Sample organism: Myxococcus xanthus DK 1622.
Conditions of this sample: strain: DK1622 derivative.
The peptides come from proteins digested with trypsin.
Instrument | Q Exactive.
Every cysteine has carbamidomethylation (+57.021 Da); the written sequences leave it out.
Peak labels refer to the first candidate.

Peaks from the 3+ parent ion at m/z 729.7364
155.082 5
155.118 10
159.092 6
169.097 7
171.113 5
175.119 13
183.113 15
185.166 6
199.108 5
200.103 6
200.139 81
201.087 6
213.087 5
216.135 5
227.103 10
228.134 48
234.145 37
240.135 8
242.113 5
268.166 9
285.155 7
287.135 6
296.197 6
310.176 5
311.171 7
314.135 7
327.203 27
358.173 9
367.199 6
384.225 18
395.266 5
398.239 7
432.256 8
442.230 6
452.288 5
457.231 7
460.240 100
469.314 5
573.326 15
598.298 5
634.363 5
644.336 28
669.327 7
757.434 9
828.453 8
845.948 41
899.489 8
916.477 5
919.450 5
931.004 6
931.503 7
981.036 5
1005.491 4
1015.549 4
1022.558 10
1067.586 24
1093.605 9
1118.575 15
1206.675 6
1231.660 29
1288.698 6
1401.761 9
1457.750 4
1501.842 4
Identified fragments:
ion	m/z
y2 +SK	234.145
y4 +PE	460.240
y5 +I	573.326
y9	1022.558
y10 +A	1093.605
y11 +L	1206.675
y16++	845.948
y18++ +GL	931.004
b2 +NL	228.134
b3 +V	327.203
b4 +G	384.225
y2-H2O	216.135
y4-H2O	442.230
b3-NH3	310.176
b4-NH3	367.199
b7-NH3	634.363
a2	200.139
int. PG	155.082
int. GL	171.113
int. PE-CO	199.108
int. QA	200.103
int. PE	227.103
int. PGS	242.113
int. GLP	268.166
int. PES	314.135
int. AIIP	395.266
int. PGSGWL	598.298
imm(W)	159.092
y18++ isotope	931.503
Sequence: NLVGLPGSGWLAHQAIIPESK
ID confidence: 0.99
Alternative assignments: none
Calculated mass: 2186.1848 Da
Mass error: +1.2 ppm
Backbone bonds with an ion: 10 of 20
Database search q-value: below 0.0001
Protein: Lipoprotein (MXAN_1302, Q1DCR4)
Location: 56-76
Observed mass: 2186.187 Da